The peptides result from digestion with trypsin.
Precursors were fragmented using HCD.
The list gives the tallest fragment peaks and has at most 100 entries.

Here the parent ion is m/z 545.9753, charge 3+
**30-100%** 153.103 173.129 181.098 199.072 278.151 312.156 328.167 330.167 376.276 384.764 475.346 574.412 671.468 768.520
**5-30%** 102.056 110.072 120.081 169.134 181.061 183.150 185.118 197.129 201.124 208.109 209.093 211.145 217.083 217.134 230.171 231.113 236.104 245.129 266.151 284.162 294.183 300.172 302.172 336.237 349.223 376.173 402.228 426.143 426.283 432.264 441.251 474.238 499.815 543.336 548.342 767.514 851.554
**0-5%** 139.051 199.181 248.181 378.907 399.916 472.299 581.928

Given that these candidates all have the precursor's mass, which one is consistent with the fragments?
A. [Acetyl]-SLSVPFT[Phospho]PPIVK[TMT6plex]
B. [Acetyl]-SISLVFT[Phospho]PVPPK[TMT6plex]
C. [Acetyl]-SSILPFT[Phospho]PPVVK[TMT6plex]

C, [Acetyl]-SSILPFT[Phospho]PPVVK[TMT6plex]. Compare the matched b and y ions: 3 for A, 2 for B and 9 for C.

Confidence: confident, 99%
Fragment ions:
m/z 102.056: a1
m/z 120.081: F immonium
m/z 169.134: int(PV-CO)
m/z 173.129: int(SI-CO)
m/z 183.150: int(LP-CO)
m/z 197.129: int(PV)
m/z 199.072: b2-H2O
m/z 201.124: int(SI)
m/z 211.145: int(LP)
m/z 217.083: b2
m/z 217.134: int(PF-CO)
m/z 230.171: tag ion
m/z 245.129: int(PF)
m/z 294.183: int(PPV)
m/z 302.172: a3
m/z 312.156: b3-H2O
m/z 330.167: b3
m/z 336.237: y4 2+
m/z 376.276: y1
m/z 384.764: y5 2+
m/z 426.143: int(PFT[Phospho])
m/z 426.283: y6-H3PO4 2+
m/z 475.346: y2
m/z 499.815: y7-H3PO4 2+
m/z 548.342: y8-H3PO4 2+
m/z 574.412: y3
m/z 671.468: y4
m/z 768.520: y5
m/z 851.554: y6-H3PO4